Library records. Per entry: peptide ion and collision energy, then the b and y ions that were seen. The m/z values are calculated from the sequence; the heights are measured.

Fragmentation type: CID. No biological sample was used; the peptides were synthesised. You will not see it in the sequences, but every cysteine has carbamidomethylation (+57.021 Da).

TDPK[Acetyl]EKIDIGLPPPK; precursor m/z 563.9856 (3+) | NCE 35
217.082;77 (b2)
427.735;77 (b7(2+))
438.271;173 (y4)
484.240;19 (b4)
485.248;96 (b8(2+))
541.790;96 (b9(2+))
551.355;19 (y5)
608.377;135 (y6)
613.283;58 (b5)
626.843;115 (b11(2+))
721.461;38 (y7)
737.437;1000 (y13(2+))
836.488;58 (y8)
854.462;19 (b7)

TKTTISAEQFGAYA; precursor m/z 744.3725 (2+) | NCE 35
230.150;62 (b2)
253.118;289 (y2)
324.155;41 (y3)
331.198;31 (b3)
381.177;82 (y4)
432.245;62 (b4)
480.753;31 (b9(2+))
528.245;330 (y5)
545.329;784 (b5)
554.288;62 (b10(2+))
582.798;41 (b11(2+))
618.317;134 (b12(2+))
632.361;196 (b6)
656.304;299 (y6)
693.849;41 (y13(2+))
699.849;855 (b13(2+))
703.398;443 (b7)
785.346;237 (y7)
832.441;361 (b8)
856.384;144 (y8)
943.416;814 (y9)
960.500;423 (b9)
1056.500;186 (y10)
1107.568;371 (b10)
1157.547;41 (y11)
1164.589;103 (b11)
1235.627;1000 (b12)
1258.595;103 (y12)

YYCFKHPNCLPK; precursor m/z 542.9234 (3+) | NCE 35
244.166;70 (y2)
316.165;50 (y5(2+))
327.134;90 (b2)
364.692;290 (y6(2+))
433.221;50 (y7(2+))
450.197;170 (b6(2+))
487.165;60 (b3)
497.269;50 (y8(2+))
498.723;20 (b7(2+))
517.280;20 (y4)
555.745;50 (b8(2+))
570.803;140 (y9(2+))
631.323;20 (y5)
635.760;20 (b9(2+))
650.818;1000 (y10(2+))
692.302;80 (b10(2+))
728.376;130 (y6)
732.350;270 (y11(2+))
740.829;40 (b11(2+))
865.435;60 (y7)
899.387;30 (b6)

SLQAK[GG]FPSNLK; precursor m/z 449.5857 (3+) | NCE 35
147.113;20 (y1)
201.123;160 (b2)
260.197;30 (y2)
279.666;400 (y5(2+))
321.682;130 (b5(2+))
329.182;70 (b3)
353.200;180 (y6(2+))
374.240;30 (y3)
395.216;570 (b6(2+))
400.219;140 (b4)
461.272;100 (y4)
474.269;80 (y7(2+))
487.259;20 (b8(2+))
509.788;210 (y8(2+))
544.280;50 (b9(2+))
558.325;1000 (y5)
573.817;410 (y9(2+))
600.822;30 (b10(2+))
630.359;20 (y10(2+))
642.357;120 (b5)
705.393;160 (y6)
789.425;100 (b6)

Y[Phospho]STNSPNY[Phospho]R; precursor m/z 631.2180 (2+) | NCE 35
315.126;20 (y4(2+))
331.069;250 (b2)
358.642;70 (y5(2+))
415.663;30 (y6(2+))
418.149;120 (y2)
432.117;290 (b3)
466.187;360 (y7(2+))
509.703;50 (y8(2+))
532.192;130 (y3)
546.160;360 (b4)
716.276;1000 (y5)
730.244;20 (b6)
830.319;360 (y6)
844.287;40 (b7)
931.367;280 (y7)
1018.399;40 (y8)
1087.317;100 (b8)

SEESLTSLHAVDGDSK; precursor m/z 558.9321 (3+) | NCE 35
217.082;90 (b2)
234.145;30 (y2)
346.124;30 (b3)
406.193;10 (y4)
414.696;20 (y8(2+))
433.157;10 (b4)
471.238;20 (y9(2+))
514.754;50 (y10(2+))
521.220;20 (y5)
528.254;30 (b10(2+))
546.241;40 (b5)
565.278;100 (y11(2+))
621.820;90 (y12(2+))
647.288;10 (b6)
665.336;310 (y13(2+))
691.326;20 (y7)
721.326;100 (b14(2+))
729.857;1000 (y14(2+))

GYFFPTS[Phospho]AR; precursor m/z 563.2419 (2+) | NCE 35
221.092;10 (b2)
368.160;100 (b3)
453.199;90 (y7(2+))
514.202;1000 (y4)
515.229;210 (b4)
534.731;140 (y8(2+))
611.255;230 (y5)
612.282;50 (b5)
758.323;120 (y6)
880.328;10 (b7)
905.392;30 (y7)